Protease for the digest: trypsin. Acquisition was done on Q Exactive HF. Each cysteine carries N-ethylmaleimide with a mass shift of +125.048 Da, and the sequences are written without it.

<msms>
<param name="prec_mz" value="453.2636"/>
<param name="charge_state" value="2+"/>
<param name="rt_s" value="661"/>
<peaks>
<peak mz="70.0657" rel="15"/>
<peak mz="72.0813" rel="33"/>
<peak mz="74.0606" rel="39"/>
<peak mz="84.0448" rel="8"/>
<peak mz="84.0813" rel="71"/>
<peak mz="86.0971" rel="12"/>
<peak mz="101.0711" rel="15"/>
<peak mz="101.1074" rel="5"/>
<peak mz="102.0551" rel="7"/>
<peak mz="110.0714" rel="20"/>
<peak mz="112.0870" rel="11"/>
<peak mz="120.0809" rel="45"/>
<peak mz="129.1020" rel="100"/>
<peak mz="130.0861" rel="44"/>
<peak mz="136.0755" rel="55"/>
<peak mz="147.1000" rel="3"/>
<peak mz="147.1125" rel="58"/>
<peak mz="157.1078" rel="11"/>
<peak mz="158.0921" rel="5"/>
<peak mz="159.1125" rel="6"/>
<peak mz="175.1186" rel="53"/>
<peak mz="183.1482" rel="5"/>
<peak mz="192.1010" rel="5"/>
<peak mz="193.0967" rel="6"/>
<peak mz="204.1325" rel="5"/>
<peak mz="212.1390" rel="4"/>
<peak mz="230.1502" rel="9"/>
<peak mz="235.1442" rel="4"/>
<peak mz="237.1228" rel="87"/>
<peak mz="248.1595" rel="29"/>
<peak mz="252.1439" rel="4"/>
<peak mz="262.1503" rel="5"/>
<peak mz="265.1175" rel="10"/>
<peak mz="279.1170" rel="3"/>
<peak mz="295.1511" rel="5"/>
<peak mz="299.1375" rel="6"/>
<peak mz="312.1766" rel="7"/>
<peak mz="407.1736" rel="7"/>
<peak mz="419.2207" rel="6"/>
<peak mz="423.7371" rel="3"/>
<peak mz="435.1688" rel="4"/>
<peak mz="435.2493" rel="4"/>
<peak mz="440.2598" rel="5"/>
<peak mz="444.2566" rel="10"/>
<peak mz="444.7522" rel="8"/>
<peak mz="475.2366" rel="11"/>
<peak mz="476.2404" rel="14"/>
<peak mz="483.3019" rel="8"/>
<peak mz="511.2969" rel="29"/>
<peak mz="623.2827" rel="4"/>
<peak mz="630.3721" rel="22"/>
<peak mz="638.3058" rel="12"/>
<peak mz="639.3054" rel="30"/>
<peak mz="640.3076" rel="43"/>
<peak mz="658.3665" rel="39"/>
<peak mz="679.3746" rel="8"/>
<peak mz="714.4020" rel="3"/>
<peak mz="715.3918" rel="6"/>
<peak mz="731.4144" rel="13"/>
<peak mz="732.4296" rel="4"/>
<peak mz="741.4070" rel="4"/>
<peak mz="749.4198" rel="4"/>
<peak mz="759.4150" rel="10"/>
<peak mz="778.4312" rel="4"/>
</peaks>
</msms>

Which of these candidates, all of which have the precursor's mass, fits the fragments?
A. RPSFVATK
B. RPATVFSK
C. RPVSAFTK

The answer is C. Matched b and y ions per candidate: 5 for A, 3 for B and 7 for C.

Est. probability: 0.99
Matched peaks: 147.1125 [y1] | 248.1595 [y2] | 749.4198 [y7] | 440.2598 [b4] | 511.2969 [b5] | 658.3665 [b6] | 759.4150 [b7] | 129.1020 [y1-18] | 130.0861 [y1-17] | 230.1502 [y2-18] | 731.4144 [y7-18] | 741.4070 [b7-18] | 483.3019 [a5] | 630.3721 [a6] | 444.2566 [p-18^2+] | 444.7522 [p-17^2+] | 70.0657 [imm P] | 72.0813 [imm V] | 74.0606 [imm T] | 84.0813 [imm K-17] | 101.1074 [imm K] | 112.0870 [imm R-17] | 120.0809 [imm F]